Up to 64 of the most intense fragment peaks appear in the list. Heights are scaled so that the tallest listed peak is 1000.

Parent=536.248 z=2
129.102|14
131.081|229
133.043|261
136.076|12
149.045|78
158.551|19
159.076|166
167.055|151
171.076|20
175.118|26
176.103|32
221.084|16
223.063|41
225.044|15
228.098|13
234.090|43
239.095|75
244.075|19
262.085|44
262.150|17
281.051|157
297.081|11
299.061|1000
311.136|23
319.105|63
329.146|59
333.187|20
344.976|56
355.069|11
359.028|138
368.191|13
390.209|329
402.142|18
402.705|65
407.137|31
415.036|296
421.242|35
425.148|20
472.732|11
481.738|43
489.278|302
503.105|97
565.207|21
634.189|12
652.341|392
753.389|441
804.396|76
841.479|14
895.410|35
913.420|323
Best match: SAC[Carbamidomethyl]TYVGASR (confident, 99%)
Formula: C43H70N14O16S | Monoisotopic mass: 1070.4815 Da | Explained intensity: 52% | Organism: Escherichia coli
Peak labels:
m/z 131.081: a2
m/z 133.043: C(cam) immonium
m/z 136.076: Y immonium
m/z 159.076: b2
m/z 175.118: y1
m/z 234.090: int(C[Carbamidomethyl]T-CO)
m/z 244.075: int(C[Carbamidomethyl]T-H2O)
m/z 262.085: int(C[Carbamidomethyl]T)
m/z 262.150: y2
m/z 319.105: b3
m/z 333.187: y3
m/z 368.191: y7-H2O++
m/z 390.209: y4
m/z 402.142: b4-H2O
m/z 407.137: int(C[Carbamidomethyl]TY-H2O)
m/z 425.148: int(C[Carbamidomethyl]TY)
m/z 489.278: y5
m/z 565.207: b5-H2O
m/z 652.341: y6
m/z 753.389: y7
m/z 895.410: y8-H2O
m/z 913.420: y8

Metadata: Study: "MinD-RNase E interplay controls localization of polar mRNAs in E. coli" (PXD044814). The sample is from Escherichia coli. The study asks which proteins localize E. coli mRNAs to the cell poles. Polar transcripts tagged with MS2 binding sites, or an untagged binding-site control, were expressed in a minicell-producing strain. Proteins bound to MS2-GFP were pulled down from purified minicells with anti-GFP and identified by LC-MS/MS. The digest was prepared with trypsin. Spectrometer: Q Exactive Plus. The peak lists were processed by MaxQuant, which moves fragments of known charge to their 1+ m/z.